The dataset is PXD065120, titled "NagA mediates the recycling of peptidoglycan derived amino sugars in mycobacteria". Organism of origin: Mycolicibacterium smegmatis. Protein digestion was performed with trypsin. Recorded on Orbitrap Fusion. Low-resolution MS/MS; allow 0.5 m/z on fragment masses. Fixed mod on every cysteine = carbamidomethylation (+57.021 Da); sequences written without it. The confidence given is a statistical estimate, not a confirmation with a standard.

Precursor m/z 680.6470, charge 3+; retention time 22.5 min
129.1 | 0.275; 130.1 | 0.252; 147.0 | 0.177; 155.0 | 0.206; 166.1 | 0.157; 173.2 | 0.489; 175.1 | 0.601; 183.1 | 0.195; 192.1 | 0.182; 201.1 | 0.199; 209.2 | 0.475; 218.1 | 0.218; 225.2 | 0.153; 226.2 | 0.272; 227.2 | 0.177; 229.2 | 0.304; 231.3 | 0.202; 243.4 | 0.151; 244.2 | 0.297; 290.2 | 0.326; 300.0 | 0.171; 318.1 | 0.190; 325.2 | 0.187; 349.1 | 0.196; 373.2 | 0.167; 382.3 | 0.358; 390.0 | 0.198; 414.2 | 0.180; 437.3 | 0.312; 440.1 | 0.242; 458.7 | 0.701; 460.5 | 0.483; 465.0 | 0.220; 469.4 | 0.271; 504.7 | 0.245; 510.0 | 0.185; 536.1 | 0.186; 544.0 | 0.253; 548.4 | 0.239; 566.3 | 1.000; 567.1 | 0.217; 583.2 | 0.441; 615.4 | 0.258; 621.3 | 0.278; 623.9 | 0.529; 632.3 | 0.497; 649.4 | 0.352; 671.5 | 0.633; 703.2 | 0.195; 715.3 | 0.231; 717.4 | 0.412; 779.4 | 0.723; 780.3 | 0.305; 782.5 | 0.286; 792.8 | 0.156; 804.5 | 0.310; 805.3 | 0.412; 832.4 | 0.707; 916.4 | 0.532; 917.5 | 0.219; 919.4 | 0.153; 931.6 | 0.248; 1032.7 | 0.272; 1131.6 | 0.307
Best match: AENKPDHSETVDGQLEDR
How sure: very high, 99%
Lower-ranked matches: -
Chemical formula: C82H130N26O35
Calculated mass: 2038.9192 Da
Intensity explained: 17%
Backbone bonds with an ion: 7 of 17
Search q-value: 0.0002
Neutral mass: 2038.919 Da
Residues the ladder does not order: A1-E2, N3-E9, G13-E16
Annotated peaks:
129.1 | 0.275 (none); 130.1 | 0.252 (none); 147.0 | 0.177 (none); 155.0 | 0.206 (none); 166.1 | 0.157 (none); 173.2 | 0.489 (a2); 175.1 | 0.601 (y1); 183.1 | 0.195 (b2-H2O); 192.1 | 0.182 (none); 201.1 | 0.199 (b2); 209.2 | 0.475 (none); 218.1 | 0.218 (none); 225.2 | 0.153 (none); 226.2 | 0.272 (none); 227.2 | 0.177 (none); 229.2 | 0.304 (none); 231.3 | 0.202 (none); 243.4 | 0.151 (none); 244.2 | 0.297 (none); 290.2 | 0.326 (y2); 300.0 | 0.171 (none); 318.1 | 0.190 (none); 325.2 | 0.187 (none); 349.1 | 0.196 (none); 373.2 | 0.167 (none); 382.3 | 0.358 (none); 390.0 | 0.198 (none); 414.2 | 0.180 (none); 437.3 | 0.312 (none); 440.1 | 0.242 (none); 458.7 | 0.701 (none); 460.5 | 0.483 (none); 465.0 | 0.220 (none); 469.4 | 0.271 (none); 504.7 | 0.245 (b9++); 510.0 | 0.185 (none); 536.1 | 0.186 (none); 544.0 | 0.253 (none); 548.4 | 0.239 (none); 566.3 | 1.000 (none); 567.1 | 0.217 (none); 583.2 | 0.441 (none); 615.4 | 0.258 (none); 621.3 | 0.278 (none); 623.9 | 0.529 (none); 632.3 | 0.497 (none); 649.4 | 0.352 (none); 671.5 | 0.633 (none); 703.2 | 0.195 (none); 715.3 | 0.231 (none); 717.4 | 0.412 (y6); 779.4 | 0.723 (none); 780.3 | 0.305 (none); 782.5 | 0.286 (none); 792.8 | 0.156 (none); 804.5 | 0.310 (none); 805.3 | 0.412 (none); 832.4 | 0.707 (y7); 916.4 | 0.532 (none); 917.5 | 0.219 (none); 919.4 | 0.153 (none); 931.6 | 0.248 (y8); 1032.7 | 0.272 (none); 1131.6 | 0.307 (none)